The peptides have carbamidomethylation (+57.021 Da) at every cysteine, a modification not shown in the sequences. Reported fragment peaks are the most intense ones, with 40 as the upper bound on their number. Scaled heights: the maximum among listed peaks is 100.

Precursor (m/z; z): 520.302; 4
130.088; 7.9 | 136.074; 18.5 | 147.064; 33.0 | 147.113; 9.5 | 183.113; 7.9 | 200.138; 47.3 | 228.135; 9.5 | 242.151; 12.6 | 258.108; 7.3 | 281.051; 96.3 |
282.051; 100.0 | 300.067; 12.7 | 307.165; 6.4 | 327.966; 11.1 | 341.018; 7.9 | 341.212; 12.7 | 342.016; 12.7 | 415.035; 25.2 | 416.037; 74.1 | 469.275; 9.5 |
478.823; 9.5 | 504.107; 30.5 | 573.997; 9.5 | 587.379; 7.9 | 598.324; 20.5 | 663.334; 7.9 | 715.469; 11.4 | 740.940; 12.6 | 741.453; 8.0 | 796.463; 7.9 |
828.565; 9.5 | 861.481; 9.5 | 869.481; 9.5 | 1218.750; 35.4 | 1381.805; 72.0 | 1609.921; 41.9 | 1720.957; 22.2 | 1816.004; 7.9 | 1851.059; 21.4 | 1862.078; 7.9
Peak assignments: y1 +K (147.113) | y5 (587.379) | y6 +K (715.469) | y7 +L (828.565) | y8++ +K (478.823) | y10 +FD (1218.750) | y11 +Y (1381.805) | y12++ +V (740.940) | y13 +E (1609.921) | y14++ +Q (869.481) | y15 +L (1851.059) | b2 +NL (228.135) | b3 +L (341.212) | b4 +Q (469.275) | b5 +E (598.324) | y1-NH3 (130.088) | y13-H2O++ (796.463) | y14-NH3 (1720.957) | b15-NH3 (1816.004) | a2 (200.138) | internal LQ (242.151) | internal QE (258.108) | Imm-Y (136.074)
First choice: NLLQEVYFDKLKDIIVK
Confidence: 99%
Calculated monoisotopic mass: 2077.1823 Da
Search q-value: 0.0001
Observed mass: 2077.179 Da
Residues whose order the peaks leave open: N1-L2, F8-D9, D13-V16

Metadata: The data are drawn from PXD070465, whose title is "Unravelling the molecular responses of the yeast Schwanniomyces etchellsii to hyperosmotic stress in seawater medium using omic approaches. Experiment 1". Recorded for this sample: organism: Schwanniomyces etchellsii; strain: CECT 11406; material: yeast cells. Proteolytic enzyme: trypsin. Instrument for these spectra: TripleTOF 6600+.